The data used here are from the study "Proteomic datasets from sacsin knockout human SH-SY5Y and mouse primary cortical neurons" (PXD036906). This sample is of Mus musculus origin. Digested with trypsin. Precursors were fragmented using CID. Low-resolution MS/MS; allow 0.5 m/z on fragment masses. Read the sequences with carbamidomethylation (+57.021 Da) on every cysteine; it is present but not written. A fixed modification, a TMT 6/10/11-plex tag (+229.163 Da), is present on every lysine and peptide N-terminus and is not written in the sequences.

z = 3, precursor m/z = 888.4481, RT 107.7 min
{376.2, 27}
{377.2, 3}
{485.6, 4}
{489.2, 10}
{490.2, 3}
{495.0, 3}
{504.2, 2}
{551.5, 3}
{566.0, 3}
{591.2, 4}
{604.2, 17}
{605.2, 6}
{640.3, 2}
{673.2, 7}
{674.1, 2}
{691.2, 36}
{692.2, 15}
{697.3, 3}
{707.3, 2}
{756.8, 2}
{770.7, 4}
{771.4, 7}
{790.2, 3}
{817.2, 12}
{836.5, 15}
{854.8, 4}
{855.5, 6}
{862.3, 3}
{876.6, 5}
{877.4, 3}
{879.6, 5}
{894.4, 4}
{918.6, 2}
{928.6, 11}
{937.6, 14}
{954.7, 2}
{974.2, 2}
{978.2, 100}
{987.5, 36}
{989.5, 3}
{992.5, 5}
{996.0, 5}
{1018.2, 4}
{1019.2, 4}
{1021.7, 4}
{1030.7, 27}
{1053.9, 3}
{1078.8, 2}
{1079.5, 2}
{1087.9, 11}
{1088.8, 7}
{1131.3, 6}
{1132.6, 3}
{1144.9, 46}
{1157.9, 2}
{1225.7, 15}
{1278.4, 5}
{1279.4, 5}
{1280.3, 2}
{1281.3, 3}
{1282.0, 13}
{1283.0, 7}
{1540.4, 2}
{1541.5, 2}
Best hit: LQQCCVLFDFMDSVSDLK
Conf.: 99%
Modifications: only the fixed ones; Molecular formula: C111[13C]8H189N25[15N]2O35S3; Calculated monoisotopic mass: 2662.3211 Da; Explained intensity: 66%; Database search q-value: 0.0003; Protein match: Serine/threonine-protein phosphatase 2A 56 kDa regulatory subunit alpha isoform (Ppp2r5a, Q6PD03); Neutral mass: 2662.322 Da
Assigned peaks: y(1) (376.2), y(2) (489.2), y(3) (604.2), y(4) (691.2), y(5) (790.2), y(7) (992.5), b(6) (1018.2), b(7) (1131.3), b(8) (1278.4), b(9)^2 (697.3), b(10) (1540.4), b(10)^2 (770.7), b(11)^2 (836.5), b(13)^2 (937.6), b(15)^2 (1030.7), b(17)^2 (1144.9), y(4)-H2O (673.2), b(14)-H2O^2 (978.2), b(13)-H2O^2 or b(13)-NH3^2 (928.6), b(16)^2 or y(16)-H2O^2 (1087.9), y(1) iso1 (377.2), y(2) iso1 (490.2), y(3) iso1 (605.2), y(4)-H2O iso1 (674.1), y(4) iso1 (692.2), b(10) iso1 (1541.5)